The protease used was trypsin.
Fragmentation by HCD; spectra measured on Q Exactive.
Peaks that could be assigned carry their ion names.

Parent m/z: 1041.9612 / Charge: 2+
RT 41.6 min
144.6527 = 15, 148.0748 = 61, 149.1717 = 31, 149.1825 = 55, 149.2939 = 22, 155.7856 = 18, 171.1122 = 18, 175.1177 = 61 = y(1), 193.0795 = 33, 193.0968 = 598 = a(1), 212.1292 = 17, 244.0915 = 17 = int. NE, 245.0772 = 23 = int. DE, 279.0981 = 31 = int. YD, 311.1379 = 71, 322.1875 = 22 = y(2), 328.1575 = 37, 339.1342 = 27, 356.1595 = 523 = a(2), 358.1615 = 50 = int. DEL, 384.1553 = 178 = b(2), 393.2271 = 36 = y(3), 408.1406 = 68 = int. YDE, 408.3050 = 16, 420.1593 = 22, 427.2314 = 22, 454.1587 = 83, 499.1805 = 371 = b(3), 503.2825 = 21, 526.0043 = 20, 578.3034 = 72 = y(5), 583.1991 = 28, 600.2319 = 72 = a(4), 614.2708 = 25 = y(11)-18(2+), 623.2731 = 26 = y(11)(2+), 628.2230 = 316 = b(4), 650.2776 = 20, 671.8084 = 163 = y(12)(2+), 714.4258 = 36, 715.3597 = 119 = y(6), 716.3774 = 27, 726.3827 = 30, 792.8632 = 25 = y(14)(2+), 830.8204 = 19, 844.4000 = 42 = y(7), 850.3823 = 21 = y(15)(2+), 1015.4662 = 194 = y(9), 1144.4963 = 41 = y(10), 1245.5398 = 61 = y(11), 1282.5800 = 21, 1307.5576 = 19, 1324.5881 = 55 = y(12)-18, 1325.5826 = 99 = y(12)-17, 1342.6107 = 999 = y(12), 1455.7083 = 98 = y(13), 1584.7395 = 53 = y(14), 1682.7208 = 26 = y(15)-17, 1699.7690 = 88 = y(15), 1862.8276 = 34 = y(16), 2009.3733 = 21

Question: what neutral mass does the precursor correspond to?
2081.908 Da, the result of (m/z minus 1.00728) times 2.

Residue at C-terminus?
Arginine [R].

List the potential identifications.
(+57.02)-YYDELPTEGNEHGQAFR - highly likely, 85%

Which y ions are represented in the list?
y1, y2, y3, y5, y6, y7, y9, y10, y11, y12, y13, y14, y15 and y16.

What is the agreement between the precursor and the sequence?
0.0 ppm, based on a calculated m/z of 1041.9612.